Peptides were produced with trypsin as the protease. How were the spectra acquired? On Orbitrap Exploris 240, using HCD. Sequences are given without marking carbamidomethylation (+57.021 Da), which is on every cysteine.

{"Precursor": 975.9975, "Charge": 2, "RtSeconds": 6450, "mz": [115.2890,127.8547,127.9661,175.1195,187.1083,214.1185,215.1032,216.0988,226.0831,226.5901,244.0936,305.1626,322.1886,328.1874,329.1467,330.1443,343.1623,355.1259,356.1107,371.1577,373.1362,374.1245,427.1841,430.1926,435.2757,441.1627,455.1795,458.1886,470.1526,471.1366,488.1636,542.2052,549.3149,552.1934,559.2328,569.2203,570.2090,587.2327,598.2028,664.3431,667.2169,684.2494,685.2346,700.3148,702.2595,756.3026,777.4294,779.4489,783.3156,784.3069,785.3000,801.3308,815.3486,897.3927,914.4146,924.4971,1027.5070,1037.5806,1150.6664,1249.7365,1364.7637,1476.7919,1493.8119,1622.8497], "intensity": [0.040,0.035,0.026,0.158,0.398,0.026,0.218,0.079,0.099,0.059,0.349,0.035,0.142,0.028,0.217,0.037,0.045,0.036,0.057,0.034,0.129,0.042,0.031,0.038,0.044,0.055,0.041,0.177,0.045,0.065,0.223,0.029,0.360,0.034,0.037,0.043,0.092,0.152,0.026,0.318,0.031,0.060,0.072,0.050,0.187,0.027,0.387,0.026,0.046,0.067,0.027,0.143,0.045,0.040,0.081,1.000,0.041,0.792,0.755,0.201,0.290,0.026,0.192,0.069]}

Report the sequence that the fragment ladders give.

From precursor m/z 975.9975 and charge 2+, the neutral mass comes to 1949.980 Da.

With water plus a proton (19.018) as the starting point, the y ladder from the C-terminus reads:
y1 175.1195: +156.1017 = R
y2 322.1886: +147.0691 = F
y3 435.2757: +113.0871 = L/I
y4 549.3149: +114.0392 = N
y5 664.3431: +115.0282 = D
y6 777.4294: +113.0863 = L/I
y7 924.4971: +147.0677 = F
y8 1037.5806: +113.0835 = L/I
y9 1150.6664: +113.0858 = L/I
y10 1249.7365: +99.0701 = V
y11 1364.7637: +115.0272 = D
y12 1493.8119: +129.0482 = tentatively E
y13 1622.8497: +129.0378 = E
Remaining mass between the last y ion and MH+: 328.14 = a gap that this step does not resolve

The b ions, taken from the N-terminus, build up from a proton (1.007):
b2 215.1032: +214.0959 = a gap that may be D + V (this step gives no order)
b3 329.1467: +114.0435 = N
b4 458.1886: +129.0419 = E
b5 587.2327: +129.0441 = tentatively E
b6 702.2595: +115.0268 = D
b7 801.3308: +99.0713 = V
b8 914.4146: +113.0838 = L/I
b9 1027.5070: +113.0924 = L/I

Together the steps give (214.0959 Da)NE(129.0441 Da)DVLLFLDNLFR, with each open stretch written as its mass. I and L are not distinguished.

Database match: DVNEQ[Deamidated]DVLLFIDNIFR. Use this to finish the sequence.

The gap of 214.0959 is DV, calculated 214.095.
The gap of 129.0441 is Q[Deamidated], calculated 129.043.
Total: 1949.973 Da calculated, 1949.980 Da from the precursor.

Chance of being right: 99%
Peaks accounted for: 175.1195 -> y1, 187.1083 -> a2, 214.1185 -> int(VN), 215.1032 -> b2, 216.0988 -> int(NE-CO), 226.0831 -> int(NE-H2O), 244.0936 -> int(NE), 305.1626 -> y2-NH3, 322.1886 -> y2, 328.1874 -> int(DVL), 329.1467 -> b3, 343.1623 -> int(VNE), 355.1259 -> int(NEQ[Deamidated]-H2O), 373.1362 -> int(NEQ[Deamidated]), 430.1926 -> a4, 435.2757 -> y3, 441.1627 -> b4-NH3, 458.1886 -> b4, 488.1636 -> int(NEQ[Deamidated]D), 549.3149 -> y4, 569.2203 -> b5-H2O, 570.2090 -> b5-NH3, 587.2327 -> b5, 664.3431 -> y5, 684.2494 -> b6-H2O, 685.2346 -> b6-NH3, 702.2595 -> b6, 777.4294 -> y6, 783.3156 -> b7-H2O, 784.3069 -> b7-NH3, 801.3308 -> b7, 897.3927 -> b8-NH3, 914.4146 -> b8, 924.4971 -> y7, 1027.5070 -> b9, 1037.5806 -> y8, 1150.6664 -> y9, 1249.7365 -> y10, 1364.7637 -> y11, 1476.7919 -> y12-NH3, 1493.8119 -> y12, 1622.8497 -> y13